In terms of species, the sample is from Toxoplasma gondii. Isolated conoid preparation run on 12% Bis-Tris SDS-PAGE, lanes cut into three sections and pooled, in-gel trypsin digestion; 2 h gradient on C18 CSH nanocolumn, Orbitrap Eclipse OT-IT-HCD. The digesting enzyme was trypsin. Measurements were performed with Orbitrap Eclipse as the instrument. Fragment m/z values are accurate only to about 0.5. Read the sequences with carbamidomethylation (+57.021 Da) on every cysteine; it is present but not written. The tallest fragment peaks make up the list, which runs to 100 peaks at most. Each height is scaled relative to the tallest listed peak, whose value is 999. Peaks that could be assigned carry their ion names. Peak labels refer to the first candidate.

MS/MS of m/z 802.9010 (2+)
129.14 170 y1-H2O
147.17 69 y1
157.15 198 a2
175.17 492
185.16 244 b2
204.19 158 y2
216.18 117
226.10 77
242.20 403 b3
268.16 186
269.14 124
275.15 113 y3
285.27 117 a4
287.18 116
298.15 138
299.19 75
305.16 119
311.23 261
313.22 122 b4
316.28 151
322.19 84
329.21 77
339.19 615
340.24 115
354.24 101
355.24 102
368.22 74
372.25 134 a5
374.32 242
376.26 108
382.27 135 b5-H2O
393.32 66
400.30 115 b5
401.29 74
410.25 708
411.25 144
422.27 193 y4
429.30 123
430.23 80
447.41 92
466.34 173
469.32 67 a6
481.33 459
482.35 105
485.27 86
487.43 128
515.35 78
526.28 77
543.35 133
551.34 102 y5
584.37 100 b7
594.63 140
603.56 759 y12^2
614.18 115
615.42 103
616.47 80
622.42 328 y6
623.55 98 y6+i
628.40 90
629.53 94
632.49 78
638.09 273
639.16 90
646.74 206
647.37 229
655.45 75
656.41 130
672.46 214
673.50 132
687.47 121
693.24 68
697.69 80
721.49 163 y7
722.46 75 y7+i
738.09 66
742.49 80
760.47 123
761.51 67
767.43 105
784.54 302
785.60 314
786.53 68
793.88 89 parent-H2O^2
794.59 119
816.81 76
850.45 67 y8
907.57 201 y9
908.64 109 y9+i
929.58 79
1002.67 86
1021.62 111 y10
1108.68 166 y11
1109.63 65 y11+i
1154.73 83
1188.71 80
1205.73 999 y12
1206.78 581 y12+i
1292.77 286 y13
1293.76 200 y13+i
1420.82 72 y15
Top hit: LAGASPSNGEVAEFAGK
Match confidence: very strong, 99%
Mods: none
Chemical formula: C69H109N19O25
Calculated mass: 1603.7842 Da
Share of listed intensity explained: 41%
Protein match: Calmodulin (TGME49_311260, A0A125YRC5)
Protein positions: 31-47
Species: Toxoplasma gondii
Precursor neutral mass: 1603.787 Da
Residues whose order the peaks leave open: L1-A2